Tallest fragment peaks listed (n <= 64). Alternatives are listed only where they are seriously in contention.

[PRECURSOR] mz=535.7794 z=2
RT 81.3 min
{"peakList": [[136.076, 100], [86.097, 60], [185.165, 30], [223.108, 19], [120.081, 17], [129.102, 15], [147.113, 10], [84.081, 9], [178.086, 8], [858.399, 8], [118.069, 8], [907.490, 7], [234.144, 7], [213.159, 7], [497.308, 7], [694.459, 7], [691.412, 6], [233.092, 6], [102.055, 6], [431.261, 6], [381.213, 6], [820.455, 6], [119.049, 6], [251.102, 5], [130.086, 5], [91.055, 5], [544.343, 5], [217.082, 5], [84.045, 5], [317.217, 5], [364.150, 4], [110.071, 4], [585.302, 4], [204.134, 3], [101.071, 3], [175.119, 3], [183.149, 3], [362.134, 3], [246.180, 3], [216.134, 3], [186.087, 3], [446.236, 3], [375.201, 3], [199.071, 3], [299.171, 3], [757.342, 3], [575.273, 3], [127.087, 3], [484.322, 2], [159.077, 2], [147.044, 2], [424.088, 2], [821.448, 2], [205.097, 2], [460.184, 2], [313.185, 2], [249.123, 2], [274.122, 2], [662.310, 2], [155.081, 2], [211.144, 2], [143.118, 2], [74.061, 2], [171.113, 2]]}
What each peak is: 147.113 is y1 +K; 234.144 is y2 +S; 381.213 is y3 +F; 585.302 is y5 +GF; 858.399 is y8 +TGD; 213.159 is b2 +IV; 129.102 is y1-18; 130.086 is y1-17; 216.134 is y2-18; 185.165 is a2; 74.061 is imm(T); 84.081 is imm(K-17); 86.097 is imm(L/I); 120.081 is imm(F)
Best hit: IVTGDGFFSK
P(correct): 0.95
Theoretical neutral mass: 1069.5444 Da | Mass error: -0.2 ppm | Share of listed intensity explained: 38% | Order not fixed by the main ion series: I1-V2, T3-D5, G6-F7
Looks chimeric with: YSEFLNAVK (2+), giving 246.180 is y2; 251.102 is b2; 317.217 is y3; 431.261 is y4; 544.343 is y5; 691.412 is y6; 820.455 is y7; 907.490 is y8

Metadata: In terms of species, the sample is from Glycine max. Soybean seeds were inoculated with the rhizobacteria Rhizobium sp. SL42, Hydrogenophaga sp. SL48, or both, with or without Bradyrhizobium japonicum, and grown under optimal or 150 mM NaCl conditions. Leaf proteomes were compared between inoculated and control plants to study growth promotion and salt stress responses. Proteolysis was carried out with trypsin. Spectra were acquired on Q Exactive HF.